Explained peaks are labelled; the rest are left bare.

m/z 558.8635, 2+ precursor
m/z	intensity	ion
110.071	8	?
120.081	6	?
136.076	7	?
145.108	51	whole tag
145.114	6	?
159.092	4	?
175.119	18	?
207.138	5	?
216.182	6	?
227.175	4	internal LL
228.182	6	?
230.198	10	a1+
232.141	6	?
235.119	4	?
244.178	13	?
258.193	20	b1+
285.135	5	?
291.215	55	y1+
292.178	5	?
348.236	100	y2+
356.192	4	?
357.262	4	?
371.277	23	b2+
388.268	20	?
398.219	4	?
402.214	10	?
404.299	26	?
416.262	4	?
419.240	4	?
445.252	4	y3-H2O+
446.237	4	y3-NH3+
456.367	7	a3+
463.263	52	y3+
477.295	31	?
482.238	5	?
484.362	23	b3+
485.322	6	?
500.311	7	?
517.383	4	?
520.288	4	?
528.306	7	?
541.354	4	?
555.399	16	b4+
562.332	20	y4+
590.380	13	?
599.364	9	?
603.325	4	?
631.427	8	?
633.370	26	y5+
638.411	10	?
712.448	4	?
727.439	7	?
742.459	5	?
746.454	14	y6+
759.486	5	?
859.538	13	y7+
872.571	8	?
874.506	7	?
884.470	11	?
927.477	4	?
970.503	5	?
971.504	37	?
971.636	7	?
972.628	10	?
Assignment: [+144.1021]-ILLAVN[+0.9840]GK[+144.1021]
Confidence: strong, 95%
Molecular formula: C46[13C]6H93N11[15N]2O13
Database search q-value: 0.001
Residues the ladder does not order: none

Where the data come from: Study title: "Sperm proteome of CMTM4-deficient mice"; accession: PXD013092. The sample derives from Mus musculus. Sample conditions: material: sperm; itraq mix: Cmtm4 knockout and wild type. The sample was digested using trypsin. Instrument = Q Exactive.